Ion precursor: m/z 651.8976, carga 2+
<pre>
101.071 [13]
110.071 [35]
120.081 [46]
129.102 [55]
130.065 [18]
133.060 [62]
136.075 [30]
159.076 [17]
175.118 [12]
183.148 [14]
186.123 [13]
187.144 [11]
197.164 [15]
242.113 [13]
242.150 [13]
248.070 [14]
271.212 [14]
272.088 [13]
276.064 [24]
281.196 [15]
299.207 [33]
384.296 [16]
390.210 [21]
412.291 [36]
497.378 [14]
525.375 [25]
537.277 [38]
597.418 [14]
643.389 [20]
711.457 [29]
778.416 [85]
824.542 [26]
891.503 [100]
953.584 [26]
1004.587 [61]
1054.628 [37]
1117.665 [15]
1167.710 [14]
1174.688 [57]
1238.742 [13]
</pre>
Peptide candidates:
1) KGILLQLFGGTR [99%]
Modified residues: none | Chemical formula: C60H103N17O15 | Theoretical neutral mass: 1301.7820 Da | Mass error: -1.0 ppm | Share of listed intensity explained: 61% | Bonds covered: 8 of 11 | Source protein: DNA replication licensing factor MCM4 (MCM4, P33991) | Protein's organism: Homo sapiens | Observed mass: 1301.781 Da
Explained peaks: imm Q = 101.071, imm F = 120.081, int. GT = 159.076, y1 = 175.118, b2 = 186.123, int. LQ = 242.150, a3 = 271.212, b3-H2O = 281.196, b3 = 299.207, a4 = 384.296, y4 = 390.210, b4 = 412.291, a5 = 497.378, b5 = 525.375, y5 = 537.277, precursor-NH3++ = 643.389, y7 = 778.416, y8 = 891.503, b9-NH3 = 953.584, y9 = 1004.587, y10 = 1117.665, y11 = 1174.688

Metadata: The origin of the sample is Homo sapiens. Cleavage enzyme: trypsin. Spectra were acquired by HCD fragmentation.